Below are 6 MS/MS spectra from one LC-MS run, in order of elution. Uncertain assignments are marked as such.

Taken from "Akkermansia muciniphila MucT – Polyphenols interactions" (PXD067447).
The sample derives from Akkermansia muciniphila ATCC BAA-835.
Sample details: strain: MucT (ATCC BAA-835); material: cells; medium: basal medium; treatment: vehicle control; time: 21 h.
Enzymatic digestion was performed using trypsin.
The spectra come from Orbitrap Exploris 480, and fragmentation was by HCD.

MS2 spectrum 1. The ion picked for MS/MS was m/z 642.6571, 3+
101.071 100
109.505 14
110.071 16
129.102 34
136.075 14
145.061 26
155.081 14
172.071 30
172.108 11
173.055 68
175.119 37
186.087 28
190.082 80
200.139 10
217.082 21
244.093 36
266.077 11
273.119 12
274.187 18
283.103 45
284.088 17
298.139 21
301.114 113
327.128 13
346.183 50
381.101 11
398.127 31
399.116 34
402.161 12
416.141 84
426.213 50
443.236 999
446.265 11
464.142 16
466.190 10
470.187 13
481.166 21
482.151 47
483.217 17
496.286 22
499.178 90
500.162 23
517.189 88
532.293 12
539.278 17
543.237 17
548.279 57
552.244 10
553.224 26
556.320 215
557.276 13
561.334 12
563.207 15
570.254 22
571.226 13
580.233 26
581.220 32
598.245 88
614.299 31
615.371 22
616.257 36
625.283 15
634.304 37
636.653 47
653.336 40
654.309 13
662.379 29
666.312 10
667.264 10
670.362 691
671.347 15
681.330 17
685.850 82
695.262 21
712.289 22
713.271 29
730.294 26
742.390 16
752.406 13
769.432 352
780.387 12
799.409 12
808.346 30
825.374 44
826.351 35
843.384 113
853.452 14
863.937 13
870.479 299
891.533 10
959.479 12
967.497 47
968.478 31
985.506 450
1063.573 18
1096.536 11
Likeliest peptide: QAENISGYGDTKTTITAR
ID confidence: 0.90
Protein's organism: Akkermansia muciniphila
Marked peaks:
101.071 a1
136.075 immonium Y
172.108 a2
175.119 y1
446.265 y8²⁺
532.293 y10²⁺
561.334 y5
625.283 b6-H2O
636.653 p-H2O³⁺
662.379 y6
685.850 y13²⁺
742.390 y14²⁺
799.409 y15²⁺
863.937 y16²⁺
891.533 y8
1063.573 y10
Probable second peptide in the scan: DGQDTVNLPGNR, 2+, precursor 643.31. Ions: b2 173.055, b3 301.114, y3 346.183, b4 416.141, y4 443.236, b5 517.189, y5 556.320, b6 616.257, y6 670.362, b7 730.294, y7 769.432, b8 843.384, y8 870.479, y9 985.506

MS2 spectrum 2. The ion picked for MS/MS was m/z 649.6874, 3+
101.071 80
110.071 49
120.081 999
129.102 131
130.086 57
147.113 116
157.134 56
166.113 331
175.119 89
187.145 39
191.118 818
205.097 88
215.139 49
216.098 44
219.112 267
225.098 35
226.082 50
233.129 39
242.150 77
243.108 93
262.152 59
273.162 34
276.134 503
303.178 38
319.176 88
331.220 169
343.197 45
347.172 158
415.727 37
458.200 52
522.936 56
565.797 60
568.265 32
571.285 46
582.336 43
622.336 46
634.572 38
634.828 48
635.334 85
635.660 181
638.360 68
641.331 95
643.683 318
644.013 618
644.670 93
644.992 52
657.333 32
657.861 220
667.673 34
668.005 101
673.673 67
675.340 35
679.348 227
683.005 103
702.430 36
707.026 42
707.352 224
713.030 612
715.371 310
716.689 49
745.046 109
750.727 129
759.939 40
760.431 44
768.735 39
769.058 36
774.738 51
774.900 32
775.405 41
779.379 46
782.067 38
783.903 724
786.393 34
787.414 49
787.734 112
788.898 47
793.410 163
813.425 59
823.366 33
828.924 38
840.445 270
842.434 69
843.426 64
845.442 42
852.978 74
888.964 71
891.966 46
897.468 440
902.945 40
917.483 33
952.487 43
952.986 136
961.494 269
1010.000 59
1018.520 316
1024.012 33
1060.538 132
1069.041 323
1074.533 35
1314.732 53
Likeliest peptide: QNWDKIVGVYRDGGLVK
ID confidence: 0.90
Protein's organism: Akkermansia muciniphila
Marked peaks:
101.071 a1
129.102 y1-H2O
130.086 y1-NH3
147.113 y1
225.098 b2-H2O
226.082 b2-NH3
243.108 b2
643.683 p-H2O³⁺
644.013 p-NH3³⁺
702.430 y13²⁺
759.939 y14²⁺
786.393 b14-NH3²⁺
842.434 b15-H2O²⁺
852.978 y15²⁺
891.966 b16-H2O²⁺

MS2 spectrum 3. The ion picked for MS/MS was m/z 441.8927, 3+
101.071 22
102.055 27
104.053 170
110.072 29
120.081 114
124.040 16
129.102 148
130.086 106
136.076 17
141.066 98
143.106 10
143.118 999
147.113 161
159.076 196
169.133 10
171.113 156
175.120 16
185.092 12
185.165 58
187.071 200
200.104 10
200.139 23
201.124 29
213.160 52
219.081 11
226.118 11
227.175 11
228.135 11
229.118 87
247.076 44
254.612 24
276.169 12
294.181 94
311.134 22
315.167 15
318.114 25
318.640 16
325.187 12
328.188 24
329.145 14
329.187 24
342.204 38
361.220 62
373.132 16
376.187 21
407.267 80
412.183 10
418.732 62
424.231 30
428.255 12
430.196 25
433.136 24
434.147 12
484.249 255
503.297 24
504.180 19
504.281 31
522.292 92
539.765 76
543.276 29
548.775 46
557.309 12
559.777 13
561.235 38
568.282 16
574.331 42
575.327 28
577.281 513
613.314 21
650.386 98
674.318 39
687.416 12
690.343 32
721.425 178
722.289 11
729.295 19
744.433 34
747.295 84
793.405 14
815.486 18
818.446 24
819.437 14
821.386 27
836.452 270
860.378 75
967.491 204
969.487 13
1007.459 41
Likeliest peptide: GLGEMDAKDLFK
ID confidence: 0.99
Protein's organism: Akkermansia muciniphila
Marked peaks:
102.055 immonium E
104.053 immonium M
120.081 immonium F
129.102 y1-H2O
130.086 y1-NH3
143.118 a2
147.113 y1
159.076 GE-CO internal
171.113 b2
187.071 GE internal
200.139 a3
201.124 DL-CO internal
219.081 MD-CO internal
228.135 b3
229.118 DL internal
247.076 MD internal
276.169 y2-H2O
294.181 y2
315.167 DAK internal
318.114 GEM internal
376.187 DLF internal
407.267 y3
418.732 y7²⁺
430.196 DAKD internal
433.136 GEMD internal
484.249 y8²⁺
504.281 y4-H2O
522.292 y4
539.765 y9-H2O²⁺
548.775 y9²⁺
568.282 y10-H2O²⁺
577.281 y10²⁺
650.386 y5
721.425 y6
818.446 y7-H2O
836.452 y7
967.491 y8

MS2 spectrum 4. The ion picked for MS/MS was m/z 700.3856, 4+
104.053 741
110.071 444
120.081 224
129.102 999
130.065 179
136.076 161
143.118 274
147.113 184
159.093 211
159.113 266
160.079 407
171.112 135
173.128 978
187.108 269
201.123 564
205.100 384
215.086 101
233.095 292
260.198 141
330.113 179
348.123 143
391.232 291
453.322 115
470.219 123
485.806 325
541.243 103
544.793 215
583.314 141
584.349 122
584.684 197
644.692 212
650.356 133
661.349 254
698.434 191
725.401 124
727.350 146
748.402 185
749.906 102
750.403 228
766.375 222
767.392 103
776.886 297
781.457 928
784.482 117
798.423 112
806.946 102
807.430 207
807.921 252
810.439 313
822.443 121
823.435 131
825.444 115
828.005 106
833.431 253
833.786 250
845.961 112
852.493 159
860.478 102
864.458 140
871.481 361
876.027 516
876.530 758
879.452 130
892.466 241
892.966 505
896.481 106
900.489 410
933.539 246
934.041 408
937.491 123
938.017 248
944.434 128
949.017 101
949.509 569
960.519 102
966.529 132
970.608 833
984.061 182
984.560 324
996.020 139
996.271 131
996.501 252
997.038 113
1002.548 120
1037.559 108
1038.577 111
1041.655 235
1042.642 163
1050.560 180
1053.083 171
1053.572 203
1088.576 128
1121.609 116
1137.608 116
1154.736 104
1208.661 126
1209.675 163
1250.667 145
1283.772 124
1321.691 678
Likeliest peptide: VSIGSLHLDSLNLKPGEWAPIRPDAL
ID confidence: 0.90
Protein's organism: Akkermansia muciniphila
Marked peaks:
110.071 immonium H
159.093 immonium W
159.113 a2
187.108 b2
391.232 y7²⁺
541.243 PGEWA internal
661.349 y12²⁺
725.401 y13²⁺
781.457 y7
833.786 y23³⁺
852.493 y8
871.481 y24³⁺
900.489 y25³⁺
1038.577 y9
1053.083 y19²⁺
1121.609 y20²⁺
1321.691 y12

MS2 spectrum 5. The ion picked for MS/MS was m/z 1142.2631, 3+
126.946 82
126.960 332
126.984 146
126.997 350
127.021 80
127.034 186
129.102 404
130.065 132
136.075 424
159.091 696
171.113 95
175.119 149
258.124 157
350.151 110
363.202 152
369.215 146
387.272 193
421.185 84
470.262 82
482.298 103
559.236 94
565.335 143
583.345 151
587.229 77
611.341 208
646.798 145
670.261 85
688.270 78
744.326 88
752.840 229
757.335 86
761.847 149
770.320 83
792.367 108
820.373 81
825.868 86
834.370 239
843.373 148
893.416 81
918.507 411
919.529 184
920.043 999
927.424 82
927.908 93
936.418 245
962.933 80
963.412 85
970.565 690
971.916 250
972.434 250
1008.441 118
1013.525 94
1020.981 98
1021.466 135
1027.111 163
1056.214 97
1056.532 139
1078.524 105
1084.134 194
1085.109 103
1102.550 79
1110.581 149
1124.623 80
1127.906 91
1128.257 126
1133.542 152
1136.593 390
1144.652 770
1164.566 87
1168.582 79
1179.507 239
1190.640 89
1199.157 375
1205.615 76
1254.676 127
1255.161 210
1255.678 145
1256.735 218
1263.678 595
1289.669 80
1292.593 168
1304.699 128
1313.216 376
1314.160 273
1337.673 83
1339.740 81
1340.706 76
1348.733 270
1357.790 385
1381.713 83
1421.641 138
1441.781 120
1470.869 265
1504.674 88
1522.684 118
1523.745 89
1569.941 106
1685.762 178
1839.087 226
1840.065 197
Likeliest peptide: MKQYLALLEDVLSNGAGREDRTGTGTIGVFGR
ID confidence: 0.60
Marked peaks:
136.075 immonium Y
175.119 y1
611.341 y12²⁺
1102.550 b20²⁺
1110.581 y22²⁺
1136.593 p-NH3³⁺
1205.615 b10
1304.699 b11

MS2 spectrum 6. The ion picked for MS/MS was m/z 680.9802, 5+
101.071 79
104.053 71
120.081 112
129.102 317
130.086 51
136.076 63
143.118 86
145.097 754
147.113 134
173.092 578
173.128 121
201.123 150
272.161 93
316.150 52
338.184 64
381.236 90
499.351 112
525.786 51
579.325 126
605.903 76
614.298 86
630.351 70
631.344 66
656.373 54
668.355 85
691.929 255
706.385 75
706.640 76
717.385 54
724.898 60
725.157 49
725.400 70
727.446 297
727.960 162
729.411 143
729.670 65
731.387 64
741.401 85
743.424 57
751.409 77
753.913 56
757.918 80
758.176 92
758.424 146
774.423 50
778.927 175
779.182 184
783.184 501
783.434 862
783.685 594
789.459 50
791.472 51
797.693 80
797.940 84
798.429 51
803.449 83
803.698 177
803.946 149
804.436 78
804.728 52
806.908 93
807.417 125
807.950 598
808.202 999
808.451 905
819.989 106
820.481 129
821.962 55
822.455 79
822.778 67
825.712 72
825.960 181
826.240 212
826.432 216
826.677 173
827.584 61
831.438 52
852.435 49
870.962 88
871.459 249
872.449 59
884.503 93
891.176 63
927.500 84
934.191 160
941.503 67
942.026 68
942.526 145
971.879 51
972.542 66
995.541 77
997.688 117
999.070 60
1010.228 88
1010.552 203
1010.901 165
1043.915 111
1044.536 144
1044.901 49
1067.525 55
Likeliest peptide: VDKVHPLFNVGEIVLKGTPLMELEKFEYR
ID confidence: 0.90
Protein's organism: Akkermansia muciniphila
Marked peaks:
104.053 immonium M
120.081 immonium F
136.076 immonium Y
338.184 y2
525.786 b9²⁺
579.325 b5
614.298 y4
668.355 b12²⁺
724.898 b13²⁺
725.400 b13²⁺ isotope
751.409 y19³⁺
774.423 b14²⁺
789.459 b7
806.908 y13²⁺
807.417 y13²⁺ isotope
821.962 b15-H2O²⁺
822.455 y21³⁺
870.962 y14²⁺
871.459 y22³⁺
927.500 y15²⁺
941.503 y24³⁺